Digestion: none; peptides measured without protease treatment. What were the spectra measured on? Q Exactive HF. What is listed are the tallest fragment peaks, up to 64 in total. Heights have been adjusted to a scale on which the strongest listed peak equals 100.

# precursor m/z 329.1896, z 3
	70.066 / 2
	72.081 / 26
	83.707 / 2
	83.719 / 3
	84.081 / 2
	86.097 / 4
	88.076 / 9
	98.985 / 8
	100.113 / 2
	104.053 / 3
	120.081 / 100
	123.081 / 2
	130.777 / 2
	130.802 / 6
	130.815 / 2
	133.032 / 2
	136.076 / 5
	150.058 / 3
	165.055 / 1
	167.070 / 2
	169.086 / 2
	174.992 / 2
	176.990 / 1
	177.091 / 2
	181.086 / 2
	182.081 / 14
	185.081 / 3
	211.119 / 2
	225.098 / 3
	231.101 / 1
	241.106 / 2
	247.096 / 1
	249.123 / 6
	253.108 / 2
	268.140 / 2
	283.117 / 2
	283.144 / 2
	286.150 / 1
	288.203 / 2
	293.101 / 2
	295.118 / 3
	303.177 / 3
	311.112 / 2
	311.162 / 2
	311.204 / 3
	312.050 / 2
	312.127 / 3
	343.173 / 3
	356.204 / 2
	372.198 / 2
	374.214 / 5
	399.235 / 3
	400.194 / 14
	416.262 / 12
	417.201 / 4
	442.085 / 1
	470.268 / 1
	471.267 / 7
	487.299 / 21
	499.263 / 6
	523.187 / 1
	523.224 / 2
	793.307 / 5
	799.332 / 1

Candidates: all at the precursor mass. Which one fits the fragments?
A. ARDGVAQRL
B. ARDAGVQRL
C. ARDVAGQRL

A - ARDGVAQRL. For the b and y ions, the match counts are 6 for A, 3 for B and 3 for C.

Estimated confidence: confident
Peak assignments: y(2) = 288.203; y(3) = 416.262; y(4) = 487.299; b(3) = 343.173; b(4) = 400.194; b(5) = 499.263; y(3)-NH3 = 399.235; y(4)-NH3 = 470.268; b(2)-NH3 = 211.119; a(4) = 372.198; a(5) = 471.267; internal AQR = 356.204; immonium V = 72.081; immonium L/I = 86.097